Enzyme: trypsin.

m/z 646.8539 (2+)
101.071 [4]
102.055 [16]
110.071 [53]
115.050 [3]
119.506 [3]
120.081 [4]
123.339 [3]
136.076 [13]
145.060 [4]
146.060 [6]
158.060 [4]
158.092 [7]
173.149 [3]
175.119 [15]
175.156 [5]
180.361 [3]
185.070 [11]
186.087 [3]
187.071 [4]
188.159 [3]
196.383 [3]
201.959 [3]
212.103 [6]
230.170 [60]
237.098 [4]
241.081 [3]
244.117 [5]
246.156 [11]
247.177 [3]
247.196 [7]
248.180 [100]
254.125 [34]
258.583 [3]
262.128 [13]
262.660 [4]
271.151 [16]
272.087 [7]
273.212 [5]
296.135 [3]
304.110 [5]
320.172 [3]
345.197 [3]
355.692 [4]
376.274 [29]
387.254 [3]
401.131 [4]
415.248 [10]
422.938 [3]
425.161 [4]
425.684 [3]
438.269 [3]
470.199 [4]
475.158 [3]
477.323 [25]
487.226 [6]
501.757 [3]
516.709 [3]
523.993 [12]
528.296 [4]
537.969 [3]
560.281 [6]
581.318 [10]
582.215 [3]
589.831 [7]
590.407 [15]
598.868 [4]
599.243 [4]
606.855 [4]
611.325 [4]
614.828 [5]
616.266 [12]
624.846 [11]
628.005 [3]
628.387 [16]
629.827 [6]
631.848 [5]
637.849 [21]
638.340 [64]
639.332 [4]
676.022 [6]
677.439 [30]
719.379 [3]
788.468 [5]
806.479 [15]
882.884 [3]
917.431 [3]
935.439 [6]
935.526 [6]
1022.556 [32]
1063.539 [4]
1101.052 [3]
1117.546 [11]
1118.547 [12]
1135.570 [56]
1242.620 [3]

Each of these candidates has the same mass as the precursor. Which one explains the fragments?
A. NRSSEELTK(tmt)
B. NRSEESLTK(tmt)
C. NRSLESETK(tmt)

It is B, NRSEESLTK(tmt). Count the b and y ions that match: 8 for A, 13 for B and 7 for C.

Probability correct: 0.99
Peak identities: 102.06 is Imm-E; 230.17 is intact tag; 244.12 is b4²⁺; 254.13 is b2-NH3; 271.15 is b2; 376.27 is y1; 470.20 is b4-NH3; 477.32 is y2; 487.23 is b4; 581.32 is y8-NH3²⁺; 589.83 is y8²⁺; 590.41 is y3; 599.24 is b5-NH3; 616.27 is b5; 637.85 is p-H2O²⁺; 638.34 is p-NH3²⁺; 677.44 is y4; 788.47 is y5-H2O; 806.48 is y5; 917.43 is b8; 935.53 is y6; 1022.56 is y7